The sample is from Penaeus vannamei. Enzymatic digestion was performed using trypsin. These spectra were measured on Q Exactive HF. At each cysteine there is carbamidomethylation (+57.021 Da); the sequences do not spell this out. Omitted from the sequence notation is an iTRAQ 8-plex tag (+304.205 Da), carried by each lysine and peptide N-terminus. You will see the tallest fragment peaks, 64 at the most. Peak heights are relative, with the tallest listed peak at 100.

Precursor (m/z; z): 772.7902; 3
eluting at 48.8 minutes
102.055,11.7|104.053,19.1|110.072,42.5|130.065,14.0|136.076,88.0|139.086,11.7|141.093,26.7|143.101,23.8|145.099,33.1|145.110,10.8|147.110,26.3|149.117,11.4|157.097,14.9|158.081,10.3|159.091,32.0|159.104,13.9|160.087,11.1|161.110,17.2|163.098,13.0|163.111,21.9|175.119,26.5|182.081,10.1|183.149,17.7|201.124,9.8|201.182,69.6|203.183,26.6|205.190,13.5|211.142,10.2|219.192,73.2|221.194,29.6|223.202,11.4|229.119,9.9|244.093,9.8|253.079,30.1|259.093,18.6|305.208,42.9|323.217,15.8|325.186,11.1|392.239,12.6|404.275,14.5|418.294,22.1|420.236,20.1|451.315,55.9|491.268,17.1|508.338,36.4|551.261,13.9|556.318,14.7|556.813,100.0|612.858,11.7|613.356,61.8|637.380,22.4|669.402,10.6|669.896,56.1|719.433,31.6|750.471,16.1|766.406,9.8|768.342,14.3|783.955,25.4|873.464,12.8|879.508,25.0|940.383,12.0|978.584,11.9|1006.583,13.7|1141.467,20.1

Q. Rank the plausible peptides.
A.
- MKEDIIVELEGK 0.99

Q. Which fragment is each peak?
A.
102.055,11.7 immonium E|104.053,19.1 immonium M|110.072,42.5 ?|130.065,14.0 ?|136.076,88.0 ?|139.086,11.7 ?|141.093,26.7 ?|143.101,23.8 ?|145.099,33.1 ?|145.110,10.8 ?|147.110,26.3 ?|149.117,11.4 ?|157.097,14.9 ?|158.081,10.3 ?|159.091,32.0 ?|159.104,13.9 ?|160.087,11.1 ?|161.110,17.2 ?|163.098,13.0 ?|163.111,21.9 ?|175.119,26.5 ?|182.081,10.1 ?|183.149,17.7 ?|201.124,9.8 ?|201.182,69.6 ?|203.183,26.6 ?|205.190,13.5 ?|211.142,10.2 ?|219.192,73.2 ?|221.194,29.6 ?|223.202,11.4 ?|229.119,9.9 ?|244.093,9.8 ?|253.079,30.1 ?|259.093,18.6 ?|305.208,42.9 ?|323.217,15.8 ?|325.186,11.1 ?|392.239,12.6 ?|404.275,14.5 ?|418.294,22.1 ?|420.236,20.1 ?|451.315,55.9 y1|491.268,17.1 ?|508.338,36.4 y2|551.261,13.9 ?|556.318,14.7 ?|556.813,100.0 b4++|612.858,11.7 ?|613.356,61.8 b5++|637.380,22.4 y3|669.402,10.6 ?|669.896,56.1 b6++|719.433,31.6 b7++|750.471,16.1 y4|766.406,9.8 ?|768.342,14.3 ?|783.955,25.4 b8++|873.464,12.8 ?|879.508,25.0 y5|940.383,12.0 ?|978.584,11.9 y6|1006.583,13.7 ?|1141.467,20.1 ?

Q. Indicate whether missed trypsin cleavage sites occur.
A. 1 in total, after K2.

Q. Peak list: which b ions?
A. b4, b5, b6, b7 and b8.

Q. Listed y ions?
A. y1, y2, y3, y4, y5 and y6.

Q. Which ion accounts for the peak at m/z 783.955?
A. At m/z 783.955: b8++, corresponding to the first 8 residues (MKEDIIVE), charge 2+.